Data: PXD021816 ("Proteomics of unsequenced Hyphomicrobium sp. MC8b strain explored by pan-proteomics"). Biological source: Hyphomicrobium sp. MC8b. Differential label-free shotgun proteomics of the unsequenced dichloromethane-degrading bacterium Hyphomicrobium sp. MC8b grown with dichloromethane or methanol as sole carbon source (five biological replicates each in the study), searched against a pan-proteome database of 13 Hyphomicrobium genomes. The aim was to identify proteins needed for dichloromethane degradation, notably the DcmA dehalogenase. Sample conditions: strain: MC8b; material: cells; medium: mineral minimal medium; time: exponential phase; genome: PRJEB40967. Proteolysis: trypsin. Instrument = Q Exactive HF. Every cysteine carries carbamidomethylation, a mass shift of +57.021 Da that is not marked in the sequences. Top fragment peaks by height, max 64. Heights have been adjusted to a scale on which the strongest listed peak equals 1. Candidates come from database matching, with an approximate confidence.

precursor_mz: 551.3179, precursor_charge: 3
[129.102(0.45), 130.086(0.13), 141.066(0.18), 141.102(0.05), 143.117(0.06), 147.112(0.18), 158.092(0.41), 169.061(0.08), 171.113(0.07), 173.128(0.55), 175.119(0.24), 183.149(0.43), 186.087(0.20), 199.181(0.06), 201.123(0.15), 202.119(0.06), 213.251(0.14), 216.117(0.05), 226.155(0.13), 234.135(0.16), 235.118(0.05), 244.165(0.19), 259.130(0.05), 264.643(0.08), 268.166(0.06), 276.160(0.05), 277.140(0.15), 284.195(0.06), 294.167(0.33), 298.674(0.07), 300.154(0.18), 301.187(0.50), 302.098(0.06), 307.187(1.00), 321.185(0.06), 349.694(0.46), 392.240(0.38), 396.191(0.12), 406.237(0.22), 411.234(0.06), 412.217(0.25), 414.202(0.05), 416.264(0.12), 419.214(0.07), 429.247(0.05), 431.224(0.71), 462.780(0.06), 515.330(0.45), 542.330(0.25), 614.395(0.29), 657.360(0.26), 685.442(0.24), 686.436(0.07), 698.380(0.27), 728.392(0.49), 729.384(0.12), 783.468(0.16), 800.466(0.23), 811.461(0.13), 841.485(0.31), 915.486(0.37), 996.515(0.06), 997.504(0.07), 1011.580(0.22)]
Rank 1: HRHPIGILADLQGPK
Posterior probability: 0.99
Modified residues: none | Formula: C74H122N24O19 | Share of listed intensity explained: 56% | Bonds covered: 13 of 14 | Order taken from the database: H1-R2
Explained peaks:
147.112: y1 +K
244.165: y2 +P
301.187: y3 +G
429.247: y4 +Q
542.330: y5 +L
657.360: y6 +D
728.392: y7 +A
841.485: y8 +L
1011.580: y10 +GI
294.167: b2 +HR
431.224: b3 +H
216.117: b3^2
264.643: b4^2 +P
321.185: b5^2 +I
698.380: b6 +G
349.694: b6^2
811.461: b7 +I
406.237: b7^2
462.780: b8^2 +L
129.102: y1-H2O
130.086: y1-NH3
226.155: y2-H2O
411.234: y4-H2O
412.217: y4-NH3
276.160: b2-H2O
277.140: b2-NH3
414.202: b3-NH3
783.468: a7
143.117: internal IG-CO
158.092: internal QG-CO
171.113: internal IG
186.087: internal QG
235.118: internal HP
268.166: internal PIG
284.195: internal IGI
300.154: internal LAD